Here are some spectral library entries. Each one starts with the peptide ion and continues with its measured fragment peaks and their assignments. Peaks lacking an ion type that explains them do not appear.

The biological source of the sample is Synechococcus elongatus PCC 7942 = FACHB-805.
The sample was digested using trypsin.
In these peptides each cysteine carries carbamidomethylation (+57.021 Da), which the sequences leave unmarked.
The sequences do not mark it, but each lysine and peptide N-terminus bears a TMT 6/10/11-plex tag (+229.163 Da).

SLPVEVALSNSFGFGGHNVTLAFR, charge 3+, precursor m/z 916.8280
110.072 35.6 "imm H"
120.081 36.7 "imm F"
158.093 10.6 "y1-NH3"
169.134 8.2 "internal PV-CO"
175.119 49.7 "y1"
183.113 6.5 "internal LS-H2O"
185.129 7.6 "internal AL"
197.129 7.5 "internal PV"
201.124 8.4 "internal LS"
202.083 10.2 "internal SN"
230.171 62.6 "cleaved tag"
252.110 6.7 "internal HN"
317.203 21.8 "b1"
322.188 7.4 "y2"
326.171 10.5 "internal PVE"
393.225 9.4 "y3"
402.292 10.7 "a2"
430.287 53.2 "b2"
506.309 6.9 "y4"
607.357 16.6 "y5"
626.408 28.6 "b4"
706.426 11.0 "y6"
727.456 8.0 "a5"
755.450 100.0 "b5"
820.468 21.0 "y7"
854.519 30.5 "b6"
925.556 40.8 "b7"
957.528 9.0 "y8"
1038.640 10.6 "b8"
1071.570 25.8 "y10"
1218.638 8.4 "y11"
1219.641 9.8 "y11 isotope"
1275.661 25.0 "y12"
1276.664 30.3 "y12 isotope"
1422.731 10.6 "y13"
1423.731 15.1 "y13 isotope"
1509.765 6.0 "y14"
1510.763 8.7 "y14 isotope"
1710.840 8.9 "y16"
1711.838 14.8 "y16 isotope"
Confidence: very strong, 99%

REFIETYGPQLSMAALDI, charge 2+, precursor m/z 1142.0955
120.081 12.3 "imm F"
136.076 13.7 "imm Y"
155.082 7.6 "internal GP"
157.134 10.2 "internal AL-CO"
185.129 9.7 "internal AL"
201.124 12.0 "internal LS"
226.119 21.5 "internal PQ"
229.119 13.0 "y2-H2O"
230.170 46.6 "cleaved tag"
247.129 16.3 "y2"
274.122 7.7 "internal MAA"
283.140 7.2 "internal GPQ"
290.117 9.7 "internal SMA"
300.156 7.3 "internal ALD"
339.203 7.0 "internal PQL"
361.154 6.8 "internal SMAA"
386.272 8.3 "b1"
661.851 12.3 "b9++"
725.880 100.0 "b10++"
747.471 9.4 "a4"
775.467 7.0 "b4"
782.423 42.9 "b11++"
816.933 65.4 "b12-H2O++"
825.939 86.0 "b12++"
876.514 8.3 "a5"
882.455 18.6 "b13-H2O++"
891.459 32.5 "b13++"
904.510 19.3 "b5"
926.978 34.3 "b14++"
962.494 9.3 "b15++"
977.564 6.4 "a6"
1005.559 9.9 "b6"
1076.552 9.5 "b17++"
1168.621 16.3 "b7"
1197.649 8.2 "a8"
1208.619 10.0 "b8-NH3"
1225.641 31.2 "b8"
1422.760 12.3 "a10"
1450.755 15.2 "b10"
1535.843 20.3 "a11"
1563.831 6.6 "b11"
Confidence: very strong, 99%